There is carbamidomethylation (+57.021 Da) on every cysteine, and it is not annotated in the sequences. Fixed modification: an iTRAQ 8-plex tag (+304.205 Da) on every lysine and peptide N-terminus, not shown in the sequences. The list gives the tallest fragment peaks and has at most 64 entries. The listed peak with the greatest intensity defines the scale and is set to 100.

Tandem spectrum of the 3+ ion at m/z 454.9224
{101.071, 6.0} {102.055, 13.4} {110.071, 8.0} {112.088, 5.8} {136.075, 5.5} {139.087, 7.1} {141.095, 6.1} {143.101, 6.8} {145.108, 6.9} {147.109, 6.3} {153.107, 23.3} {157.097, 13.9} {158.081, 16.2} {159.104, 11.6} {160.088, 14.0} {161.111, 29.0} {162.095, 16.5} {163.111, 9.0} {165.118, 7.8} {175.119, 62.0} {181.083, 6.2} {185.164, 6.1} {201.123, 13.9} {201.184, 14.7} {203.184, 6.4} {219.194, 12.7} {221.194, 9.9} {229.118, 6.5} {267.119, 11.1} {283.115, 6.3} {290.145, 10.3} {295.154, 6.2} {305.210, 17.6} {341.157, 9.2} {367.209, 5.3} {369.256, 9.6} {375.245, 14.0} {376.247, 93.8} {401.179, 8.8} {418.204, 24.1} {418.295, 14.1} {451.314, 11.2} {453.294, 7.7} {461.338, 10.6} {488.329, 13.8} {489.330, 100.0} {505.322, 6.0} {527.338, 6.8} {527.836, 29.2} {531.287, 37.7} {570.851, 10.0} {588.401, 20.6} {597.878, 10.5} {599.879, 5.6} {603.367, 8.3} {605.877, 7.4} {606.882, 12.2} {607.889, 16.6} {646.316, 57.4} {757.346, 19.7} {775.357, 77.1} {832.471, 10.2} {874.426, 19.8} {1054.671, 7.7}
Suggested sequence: ALVEDLQDR (firm)
Mods: only the fixed ones; Molecular formula: C51[13C]7H99N16[15N]O20; Mass error: -0.3 ppm; Explained intensity: 57%; Cleavages seen: 8 of 8; From protein: Calponin-homology (CH) domain-containing protein (PHATRDRAFT_45285, B7FX51); Species: Phaeodactylum tricornutum; Order not shown by the fragments: none
Interpreted peaks: 489.330 -> b2; 376.247 -> b1; 775.357 -> y6; 175.119 -> y1; 646.316 -> y5; 531.287 -> y4; 418.204 -> y3; 588.401 -> b3; 874.426 -> y7; 757.346 -> y6-H2O; 305.210 -> intact tag; 201.123 -> internal-VE-CO; 102.055 -> imm(E); 461.338 -> a2; 290.145 -> y2; 832.471 -> b5; 401.179 -> y3-NH3; 229.118 -> internal-VE; 101.071 -> imm(Q); 112.088 -> imm(R-NH3)

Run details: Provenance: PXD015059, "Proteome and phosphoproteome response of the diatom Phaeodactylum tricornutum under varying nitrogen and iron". Species: Phaeodactylum tricornutum. The sample: material: cells. The digest was prepared with trypsin. Instrument of acquisition: LTQ Orbitrap Velos.